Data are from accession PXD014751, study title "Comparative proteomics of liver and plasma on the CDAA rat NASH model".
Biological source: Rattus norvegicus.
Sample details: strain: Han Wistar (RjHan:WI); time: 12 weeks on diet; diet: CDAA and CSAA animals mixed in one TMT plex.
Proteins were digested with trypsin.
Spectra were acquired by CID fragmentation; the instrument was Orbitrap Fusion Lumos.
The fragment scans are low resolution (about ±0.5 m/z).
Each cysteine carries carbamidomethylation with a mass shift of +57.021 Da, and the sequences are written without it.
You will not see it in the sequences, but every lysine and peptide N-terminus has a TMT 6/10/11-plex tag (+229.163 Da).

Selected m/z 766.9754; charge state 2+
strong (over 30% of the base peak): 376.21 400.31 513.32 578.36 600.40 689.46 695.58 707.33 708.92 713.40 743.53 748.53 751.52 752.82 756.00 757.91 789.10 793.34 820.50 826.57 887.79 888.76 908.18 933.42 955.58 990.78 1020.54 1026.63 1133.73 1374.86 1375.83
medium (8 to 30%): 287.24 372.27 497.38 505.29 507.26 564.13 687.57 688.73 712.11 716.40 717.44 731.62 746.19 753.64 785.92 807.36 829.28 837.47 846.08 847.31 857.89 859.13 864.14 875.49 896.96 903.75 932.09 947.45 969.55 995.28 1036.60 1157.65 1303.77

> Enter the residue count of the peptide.
10 amino acid residues.

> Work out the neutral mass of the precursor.
The neutral mass is 1531.936 Da, from (m/z − 1.00728) × 2.

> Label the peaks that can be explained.
376.21 → y1+ +K
507.26 → y2+ +M
578.36 → y3+ +A
707.33 → y4+ +E
820.50 → y5+ +L
933.42 → y6+ +L
1020.54 → y7+ +S
1133.73 → y8+ +I
287.24 → b1+ +G
400.31 → b2+ +I
513.32 → b3+ +I
600.40 → b4+ +S
713.40 → b5+ +L
826.57 → b6+ +L
955.58 → b7+ +E
1026.63 → b8+ +A
1157.65 → b9+ +M
372.27 → a2+
757.91 → p-H2O++

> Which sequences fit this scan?
#1 GIISLLEAMK - 99%

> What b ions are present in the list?
b1, b2, b3, b4, b5, b6, b7, b8 and b9.

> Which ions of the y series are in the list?
y1, y2, y3, y4, y5, y6, y7 and y8.